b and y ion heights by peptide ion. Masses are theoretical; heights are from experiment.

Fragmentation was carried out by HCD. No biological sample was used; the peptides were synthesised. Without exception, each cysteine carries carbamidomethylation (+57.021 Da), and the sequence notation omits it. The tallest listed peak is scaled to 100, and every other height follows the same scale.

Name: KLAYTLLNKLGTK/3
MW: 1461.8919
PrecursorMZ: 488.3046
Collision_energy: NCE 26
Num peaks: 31
147.113 10 y1
242.186 6 b2
248.160 3 y2
273.684 3 y5(2+)
289.171 2 b5(2+)
305.182 13 y3
313.223 3 b3
330.706 10 y6(2+)
345.713 1 b6(2+)
387.248 20 y7(2+)
402.255 1 b7(2+)
418.266 19 y4
443.790 6 y8(2+)
476.287 8 b4
494.314 12 y9(2+)
546.361 11 y5
575.845 21 y10(2+)
577.334 27 b5
579.866 3 b10(2+)
608.377 3 b11(2+)
611.364 92 y11(2+)
658.900 8 b12(2+)
660.404 62 y6
667.906 100 y12(2+)
690.419 43 b6
773.488 32 y7
803.503 6 b7
886.572 7 y8
917.545 3 b8
987.620 6 y9
1150.683 2 y10

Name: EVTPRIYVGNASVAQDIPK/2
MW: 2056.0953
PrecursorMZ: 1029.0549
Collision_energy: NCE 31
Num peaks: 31
147.113 11 y1
229.118 4 b2
244.166 100 y2
330.166 3 b3
357.250 12 y3
472.277 5 y4
565.304 4 b10(2+)
583.320 4 b5
600.335 3 y5
600.822 5 b11(2+)
644.338 7 b12(2+)
671.372 6 y6
696.404 3 b6
729.391 3 b14(2+)
850.934 4 b16(2+)
857.473 2 y8
859.467 3 b7
907.476 2 b17(2+)
928.510 2 y9
958.536 10 b8
964.534 2 y18(2+)
1015.557 3 b9
1099.574 2 y11
1129.600 4 b10
1200.637 6 b11
1287.669 10 b12
1386.738 12 b13
1457.775 7 b14
1585.833 3 b15
1700.860 23 b16
1813.944 10 b17

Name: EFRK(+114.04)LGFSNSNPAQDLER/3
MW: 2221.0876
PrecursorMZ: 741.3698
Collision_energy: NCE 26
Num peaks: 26
175.119 4 y1
414.714 39 y7(2+)
417.246 5 y3
433.219 3 b3
471.736 3 y8(2+)
532.273 10 y4
597.307 7 b9(2+)
640.823 10 b10(2+)
660.331 15 y5
689.323 19 y12(2+)
697.844 19 b11(2+)
731.368 12 y6
788.441 7 b5
828.421 100 y7
895.445 4 y15(2+)
942.464 15 y8
973.496 5 y16(2+)
992.531 7 b7
1029.496 13 y9
1079.563 5 b8
1143.539 5 y10
1193.606 4 b9
1230.571 6 y11
1280.638 5 b10
1377.639 5 y12
1394.681 10 b11

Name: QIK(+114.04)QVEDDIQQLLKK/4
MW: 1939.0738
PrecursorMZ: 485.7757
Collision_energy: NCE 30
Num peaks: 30
147.113 25 y1
242.150 20 b2
251.192 1 y4(2+)
275.208 26 y2
306.677 2 b4(2+)
315.221 2 y5(2+)
379.250 9 y6(2+)
388.292 20 y3
435.792 30 y7(2+)
443.586 3 y11(3+)
484.288 18 b3
486.272 6 y12(3+)
493.306 34 y8(2+)
501.376 21 y4
535.759 3 b8(2+)
550.819 100 y9(2+)
566.984 11 y13(3+)
598.663 1 b14(3+)
604.679 4 y14(3+)
615.340 97 y10(2+)
629.434 29 y5
664.875 41 y11(2+)
728.904 5 y12(2+)
757.493 31 y6
870.577 7 y7
955.484 2 b7
985.604 5 y8
1070.511 1 b8
1100.631 7 y9
1229.674 2 y10

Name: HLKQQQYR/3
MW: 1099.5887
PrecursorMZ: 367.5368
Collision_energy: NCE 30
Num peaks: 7
175.119 96 y1
251.150 100 b2
254.156 12 b4(2+)
338.182 82 y2
466.241 77 y3
594.299 44 y4
722.358 65 y5

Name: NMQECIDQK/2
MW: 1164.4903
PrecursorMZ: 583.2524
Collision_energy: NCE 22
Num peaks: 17
147.113 11 y1
246.091 42 b2
275.171 19 y2
374.149 23 b3
390.198 29 y3
460.711 24 y7(2+)
503.192 11 b4
503.282 8 y4
526.231 33 y8(2+)
663.223 3 b5
663.313 27 y5
776.307 8 b6
792.356 58 y6
891.333 10 b7
920.414 100 y7
1019.392 4 b8
1051.455 2 y8